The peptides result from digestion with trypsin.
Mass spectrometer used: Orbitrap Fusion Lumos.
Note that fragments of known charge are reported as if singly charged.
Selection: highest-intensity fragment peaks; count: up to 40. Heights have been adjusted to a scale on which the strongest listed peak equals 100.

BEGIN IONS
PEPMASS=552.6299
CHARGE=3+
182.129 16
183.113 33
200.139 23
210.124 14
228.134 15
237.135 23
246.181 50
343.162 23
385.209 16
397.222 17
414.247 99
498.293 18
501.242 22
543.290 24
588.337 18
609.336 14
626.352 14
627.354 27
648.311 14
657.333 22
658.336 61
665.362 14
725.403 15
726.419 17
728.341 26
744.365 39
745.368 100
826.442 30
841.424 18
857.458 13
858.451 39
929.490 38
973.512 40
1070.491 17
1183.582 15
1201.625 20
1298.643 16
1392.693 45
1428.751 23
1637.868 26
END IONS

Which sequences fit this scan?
{"QVINDLFTHLNDVK": 0.99}

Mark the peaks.
200.139 -> a2; 210.124 -> b2-18; 228.134 -> b2; 246.181 -> y2; 343.162 -> int. IND; 588.337 -> y5; 658.336 -> y11^2; 665.362 -> b6-18; 826.442 -> y7; 973.512 -> y8; 1201.625 -> y10; 1298.643 -> y11-17; 1392.693 -> b12-18; 1428.751 -> y12

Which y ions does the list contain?
y2, y5, y7, y8, y10, y11 and y12.